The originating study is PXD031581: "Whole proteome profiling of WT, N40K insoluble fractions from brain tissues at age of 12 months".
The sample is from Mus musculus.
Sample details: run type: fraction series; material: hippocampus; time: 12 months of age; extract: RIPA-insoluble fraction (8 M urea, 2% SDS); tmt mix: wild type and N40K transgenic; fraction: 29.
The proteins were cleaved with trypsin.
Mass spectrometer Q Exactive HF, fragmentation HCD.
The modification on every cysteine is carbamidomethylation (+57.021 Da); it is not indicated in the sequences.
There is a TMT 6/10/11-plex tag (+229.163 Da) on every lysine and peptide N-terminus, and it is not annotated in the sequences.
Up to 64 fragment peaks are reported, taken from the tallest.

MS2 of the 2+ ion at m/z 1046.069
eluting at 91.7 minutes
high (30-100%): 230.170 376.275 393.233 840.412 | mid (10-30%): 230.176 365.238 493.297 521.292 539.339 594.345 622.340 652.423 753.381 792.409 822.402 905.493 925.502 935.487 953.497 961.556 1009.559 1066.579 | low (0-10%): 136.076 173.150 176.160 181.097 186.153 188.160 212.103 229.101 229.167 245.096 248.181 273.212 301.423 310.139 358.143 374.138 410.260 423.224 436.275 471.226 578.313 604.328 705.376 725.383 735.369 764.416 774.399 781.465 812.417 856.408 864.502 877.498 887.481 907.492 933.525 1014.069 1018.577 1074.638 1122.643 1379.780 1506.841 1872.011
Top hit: YQTMSILPM[Oxidation]ELYK
Posterior probability: 99%
Modified residues: oxidation on M9; Molecular formula: C90[13C]8H157N17[15N]2O26S2; Theoretical neutral mass: 2090.1198 Da; Intensity explained: 72%; Bonds covered: 11 of 12; Precursor neutral mass: 2090.123 Da
Annotated peaks:
136.076,imm. Y
230.170,cleaved tag
245.096,int. PM[Oxidation]
365.238,a1
374.138,int. PM[Oxidation]E
376.275,y1
393.233,b1
493.297,a2
521.292,b2
539.339,y2
594.345,a3
604.328,b3-H2O
622.340,b3
652.423,y3
725.383,a4
735.369,b4-H2O
753.381,b4
781.465,y4
812.417,a5
822.402,b5-H2O
840.412,b5
864.502,y5-CH4SO
925.502,a6
935.487,b6-H2O
953.497,b6
961.556,y6-CH4SO
1014.069,precursor-CH4SO 2+
1066.579,b7
1074.638,y7-CH4SO
1506.841,y11-CH4SO